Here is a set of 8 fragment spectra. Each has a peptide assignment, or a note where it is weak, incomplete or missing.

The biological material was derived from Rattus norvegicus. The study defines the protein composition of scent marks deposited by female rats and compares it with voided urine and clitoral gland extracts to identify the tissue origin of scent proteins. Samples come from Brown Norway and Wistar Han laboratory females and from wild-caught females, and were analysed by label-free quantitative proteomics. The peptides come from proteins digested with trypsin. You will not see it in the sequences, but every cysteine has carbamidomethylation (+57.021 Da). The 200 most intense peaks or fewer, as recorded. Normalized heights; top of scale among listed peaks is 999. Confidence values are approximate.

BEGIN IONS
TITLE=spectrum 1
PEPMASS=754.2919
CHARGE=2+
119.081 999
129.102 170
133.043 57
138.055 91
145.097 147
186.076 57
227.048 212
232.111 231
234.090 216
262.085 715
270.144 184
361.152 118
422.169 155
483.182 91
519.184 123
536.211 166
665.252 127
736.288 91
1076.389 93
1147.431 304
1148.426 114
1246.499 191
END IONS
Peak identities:
- 422.169: y3
- 536.211: y4
- 665.252: y5
- 736.288: y6
- 1076.389: y9
- 1147.431: y10
- 1246.499: y11
- 262.085: b2
- 361.152: b3
- 129.102: y1-18
- 519.184: y4-17
- 234.090: a2
- 133.043: immonium C(cam)
- 1148.426: y10 iso1
Likeliest peptide: TCVAD[Dehydrated]ENAENCDK
ID confidence: medium, 75%
Runners-up: TCVADE[Dehydrated]NAENCDK (very low, 10%)
Positional isomers that this scan does not fully resolve.
Protein: Albumin (Alb, P02770)
Position in protein: 76-88
Species: Rattus norvegicus

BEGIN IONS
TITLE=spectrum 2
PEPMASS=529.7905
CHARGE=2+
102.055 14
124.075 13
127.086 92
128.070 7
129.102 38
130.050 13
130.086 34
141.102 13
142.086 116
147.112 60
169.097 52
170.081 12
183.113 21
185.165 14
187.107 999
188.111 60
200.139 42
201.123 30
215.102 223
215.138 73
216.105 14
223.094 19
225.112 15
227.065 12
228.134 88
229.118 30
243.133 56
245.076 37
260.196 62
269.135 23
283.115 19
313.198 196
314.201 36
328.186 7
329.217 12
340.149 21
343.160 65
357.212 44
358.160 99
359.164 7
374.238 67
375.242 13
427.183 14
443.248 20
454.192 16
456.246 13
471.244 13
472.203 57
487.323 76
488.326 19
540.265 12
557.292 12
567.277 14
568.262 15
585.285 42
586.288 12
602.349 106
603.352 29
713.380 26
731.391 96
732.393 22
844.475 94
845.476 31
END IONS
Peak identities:
- 243.133: b2
- 358.160: b3
- 472.203: b4
- 585.285: b5
- 456.246: y8-17^2
- 340.149: b3-18
- 454.192: b4-18
- 567.277: b5-18
- 568.262: b5-17
- 102.055: a1
- 215.138: a2
- 557.292: a5
- 359.164: b3 iso1
- 586.288: b5 iso1
Likeliest peptide: ELDNILGQR isolated at M+1
ID confidence: very low, 35%
Runners-up: TLEGGNLQVK (very low, 20%)
Different peptides fit this precursor.

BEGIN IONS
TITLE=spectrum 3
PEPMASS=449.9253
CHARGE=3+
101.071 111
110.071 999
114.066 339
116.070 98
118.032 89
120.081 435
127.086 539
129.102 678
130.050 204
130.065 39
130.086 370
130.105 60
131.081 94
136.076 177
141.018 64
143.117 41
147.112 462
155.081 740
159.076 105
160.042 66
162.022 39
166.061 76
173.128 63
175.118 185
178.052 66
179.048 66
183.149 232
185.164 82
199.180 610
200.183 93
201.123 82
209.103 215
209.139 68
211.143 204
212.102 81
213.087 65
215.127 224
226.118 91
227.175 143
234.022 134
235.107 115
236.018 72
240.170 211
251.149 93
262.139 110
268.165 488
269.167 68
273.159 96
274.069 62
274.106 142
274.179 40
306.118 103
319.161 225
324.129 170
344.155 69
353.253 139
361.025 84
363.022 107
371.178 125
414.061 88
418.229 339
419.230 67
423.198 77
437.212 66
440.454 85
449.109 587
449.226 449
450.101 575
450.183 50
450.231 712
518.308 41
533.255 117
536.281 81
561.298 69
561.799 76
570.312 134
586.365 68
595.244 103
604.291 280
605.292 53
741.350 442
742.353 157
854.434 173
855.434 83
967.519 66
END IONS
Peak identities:
- 147.112: y1
- 262.139: y2
- 319.161: y3
- 418.229: y4
- 533.255: y5
- 604.291: y6
- 741.350: y7
- 371.178: y7^2
- 854.434: y8
- 967.519: y9
- 561.298: y11^2
- 227.175: b2
- 129.102: y1-18
- 130.086: y1-17
- 199.180: a2
- 268.165: internal LGP
- 324.129: internal HAD
- 423.198: internal HADV
- 437.212: internal IHAD
- 110.071: immonium H
- 200.183: a2 iso1
- 269.167: internal LGP iso1
- 419.230: y4 iso1
- 561.799: y11^2 iso1
- 605.292: y6 iso1
- 742.353: y7 iso1
- 855.434: y8 iso1
Likeliest peptide: ILGPLIHADVGDK
ID confidence: high, 99%
Explained intensity: 41%
Protein: Ceruloplasmin (Cp, A0A8I6A708)
Position in protein: 801-813
Species: Rattus norvegicus

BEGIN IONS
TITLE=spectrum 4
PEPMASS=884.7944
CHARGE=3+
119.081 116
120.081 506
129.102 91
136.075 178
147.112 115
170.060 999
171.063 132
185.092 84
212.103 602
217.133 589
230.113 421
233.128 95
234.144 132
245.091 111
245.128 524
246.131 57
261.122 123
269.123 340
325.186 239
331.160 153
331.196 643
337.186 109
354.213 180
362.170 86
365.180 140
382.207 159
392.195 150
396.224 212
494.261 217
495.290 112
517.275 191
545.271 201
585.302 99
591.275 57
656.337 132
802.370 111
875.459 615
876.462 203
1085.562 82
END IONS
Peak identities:
- 147.112: y1
- 234.144: y2
- 331.196: y3
- 494.261: y4
- 875.459: y8
- 230.113: b2
- 331.160: b3
- 591.275: b5
- 802.370: b7
- 1085.562: b10
- 129.102: y1-18
- 212.103: b2-18
- 185.092: internal PS
- 217.133: internal PF-28
- 233.128: internal PY-28
- 245.128: internal PF
- 261.122: internal PY
- 269.123: internal PNG
- 325.186: internal PNL
- 362.170: internal TPY
- 382.207: internal IPNG
- 392.195: internal PFF
- 396.224: internal PNLA
- 495.290: internal PNLAV
- 545.271: internal PNGLY
- 585.302: internal PYPNL
- 656.337: internal PYPNLA
- 120.081: immonium F
- 136.075: immonium Y
- 246.131: internal PF iso1
- 876.462: y8 iso1
Likeliest peptide: TQTPYPNLAVPFFTSIPNGLYPSK
ID confidence: fairly high, 90%
Explained intensity: 79%
Protein: Galectin-5 (Lgals5, P47967)
Position in protein: 6-29
Species: Rattus norvegicus

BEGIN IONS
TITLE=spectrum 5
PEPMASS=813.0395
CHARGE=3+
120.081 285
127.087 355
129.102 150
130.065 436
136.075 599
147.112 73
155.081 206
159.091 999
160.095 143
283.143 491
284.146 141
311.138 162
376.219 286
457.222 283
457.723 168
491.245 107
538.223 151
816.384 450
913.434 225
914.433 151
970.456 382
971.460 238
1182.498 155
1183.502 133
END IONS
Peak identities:
- 147.112: y1
- 376.219: y4
- 491.245: y5
- 816.384: y8
- 913.434: y9
- 457.222: y9^2
- 970.456: y10
- 311.138: b2
- 1182.498: b10
- 129.102: y1-18
- 283.143: a2
- 127.087: internal GP-28
- 155.081: internal GP
- 538.223: internal PPNNN[Deamidated]
- 120.081: immonium F
- 136.075: immonium Y
- 159.091: immonium W
- 160.095: immonium W iso1
- 284.146: a2 iso1
- 457.723: y9^2 iso1
- 914.433: y9 iso1
- 971.460: y10 iso1
- 1183.502: b10 iso1
Likeliest peptide: YFENGKDVNDWVGPPNNN[Deamidated]GATK
ID confidence: fairly high, 85%
Explained intensity: 94%

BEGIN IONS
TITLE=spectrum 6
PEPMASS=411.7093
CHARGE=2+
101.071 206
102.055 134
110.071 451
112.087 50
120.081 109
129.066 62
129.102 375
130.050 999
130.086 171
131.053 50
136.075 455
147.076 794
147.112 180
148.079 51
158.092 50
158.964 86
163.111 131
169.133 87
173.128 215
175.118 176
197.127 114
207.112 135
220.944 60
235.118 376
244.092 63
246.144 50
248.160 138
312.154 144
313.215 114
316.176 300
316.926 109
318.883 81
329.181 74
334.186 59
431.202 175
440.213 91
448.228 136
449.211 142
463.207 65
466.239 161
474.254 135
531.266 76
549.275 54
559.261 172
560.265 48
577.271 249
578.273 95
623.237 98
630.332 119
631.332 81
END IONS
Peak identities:
- 147.076: y1
- 246.144: y2
- 235.118: b2
- 334.186: b3
- 449.211: b4
- 577.271: b5
- 129.066: y1-18
- 130.050: y1-17
- 316.176: b3-18
- 431.202: b4-18
- 559.261: b5-18
- 549.275: a5
- 169.133: internal PV-28
- 197.127: internal PV
- 244.092: internal DQ
- 312.154: internal PVD
- 440.213: internal PVDQ
- 101.071: immonium Q
- 110.071: immonium H
- 131.053: y1-17 iso1
- 148.079: y1 iso1
- 560.265: b5-18 iso1
- 578.273: b5 iso1
Likeliest peptide: HPVDQVQ
ID confidence: high, 98%
Explained intensity: 57%
Protein: Haptoglobin (Hp, P06866)
Position in protein: 95-101
Species: Rattus norvegicus

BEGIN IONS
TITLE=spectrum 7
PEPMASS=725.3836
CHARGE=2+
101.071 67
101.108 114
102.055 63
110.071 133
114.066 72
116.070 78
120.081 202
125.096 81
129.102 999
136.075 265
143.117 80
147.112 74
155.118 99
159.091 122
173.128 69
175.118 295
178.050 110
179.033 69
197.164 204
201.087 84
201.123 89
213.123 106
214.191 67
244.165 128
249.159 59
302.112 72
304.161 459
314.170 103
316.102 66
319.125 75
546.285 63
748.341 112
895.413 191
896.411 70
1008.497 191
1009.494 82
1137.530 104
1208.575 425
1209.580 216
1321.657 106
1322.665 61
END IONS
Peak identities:
- 175.118: y1
- 304.161: y2
- 546.285: y4
- 748.341: y6
- 895.413: y7
- 1008.497: y8
- 1137.530: y9
- 1208.575: y10
- 1321.657: y11
- 101.108: a1
- 214.191: a2
- 201.087: internal AE
- 314.170: internal IAE
- 102.055: immonium E
- 120.081: immonium F
- 896.411: y7 iso1
- 1009.494: y8 iso1
- 1209.580: y10 iso1
- 1322.665: y11 iso1
Likeliest peptide: KIAELFSDLEER
ID confidence: high, 99%
Explained intensity: 49%
Protein: Serine protease inhibitor A3L (Serpina3l, P05544)
Position in protein: 187-198
Species: Rattus norvegicus

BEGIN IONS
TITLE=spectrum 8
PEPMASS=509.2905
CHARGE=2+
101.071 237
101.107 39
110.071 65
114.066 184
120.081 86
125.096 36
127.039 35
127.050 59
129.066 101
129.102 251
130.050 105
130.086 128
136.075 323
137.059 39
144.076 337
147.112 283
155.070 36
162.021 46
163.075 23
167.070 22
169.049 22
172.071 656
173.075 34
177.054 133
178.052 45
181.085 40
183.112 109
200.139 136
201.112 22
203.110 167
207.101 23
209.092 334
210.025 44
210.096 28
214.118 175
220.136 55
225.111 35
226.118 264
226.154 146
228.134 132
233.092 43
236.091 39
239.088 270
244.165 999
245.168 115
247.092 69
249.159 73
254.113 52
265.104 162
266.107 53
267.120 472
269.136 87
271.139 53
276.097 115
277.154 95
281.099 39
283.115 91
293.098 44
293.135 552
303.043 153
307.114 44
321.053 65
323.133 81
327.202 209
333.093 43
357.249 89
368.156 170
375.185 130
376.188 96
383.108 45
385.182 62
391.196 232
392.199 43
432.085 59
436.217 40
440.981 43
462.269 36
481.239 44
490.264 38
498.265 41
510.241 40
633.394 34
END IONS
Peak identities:
- 147.112: y1
- 244.165: y2
- 357.249: y3
- 633.394: y5
- 172.071: b1
- 271.139: b2
- 385.182: b3
- 498.265: b4
- 129.102: y1-18
- 130.086: y1-17
- 226.154: y2-18
- 254.113: b2-17
- 368.156: b3-17
- 481.239: b4-17
- 144.076: a1
- 327.202: internal VNL
- 391.196: internal NLY
- 490.264: internal VNLY
- 101.071: immonium Q
- 101.107: immonium K
- 136.075: immonium Y
- 173.075: b1 iso1
- 245.168: y2 iso1
- 392.199: internal NLY iso1
Likeliest peptide: [Carbamyl]-QVNLYIPK
ID confidence: fairly high, 85%
Explained intensity: 45%
Protein: Corticosteroid-binding globulin (Serpina6, P31211)
Position in protein: 288-295
Species: Rattus norvegicus